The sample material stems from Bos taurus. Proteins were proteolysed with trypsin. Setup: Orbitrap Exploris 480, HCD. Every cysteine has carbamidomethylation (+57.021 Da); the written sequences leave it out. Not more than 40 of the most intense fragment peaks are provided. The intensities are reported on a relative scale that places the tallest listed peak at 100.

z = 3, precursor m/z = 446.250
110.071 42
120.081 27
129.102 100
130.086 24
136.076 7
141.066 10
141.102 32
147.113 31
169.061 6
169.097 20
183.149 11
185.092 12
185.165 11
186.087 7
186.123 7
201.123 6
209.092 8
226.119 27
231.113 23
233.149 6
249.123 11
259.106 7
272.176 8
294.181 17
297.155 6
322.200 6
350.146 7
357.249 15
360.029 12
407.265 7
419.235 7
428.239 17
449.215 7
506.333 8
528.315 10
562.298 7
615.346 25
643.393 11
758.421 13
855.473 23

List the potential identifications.
1. ANKPAPN[+0.9840]HVIFK, almost certain

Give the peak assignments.
- 110.07: immonium H
- 120.08: immonium F
- 129.10: y1-H2O
- 130.09: y1-NH3
- 147.11: y1
- 169.06: b2-NH3
- 186.09: b2
- 294.18: y2
- 297.16: b3-NH3
- 322.20: y5++
- 350.15: int(PN[+0.9840]H)
- 407.27: y3
- 428.24: y7++
- 449.22: int(PN[+0.9840]HV)
- 506.33: y4
- 562.30: b6-NH3
- 643.39: y5
- 758.42: y6
- 855.47: y7

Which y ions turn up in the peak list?
y1, y2, y3, y4, y5, y6 and y7.

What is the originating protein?
S-arrestin (SAG, P08168), residues 3 to 14.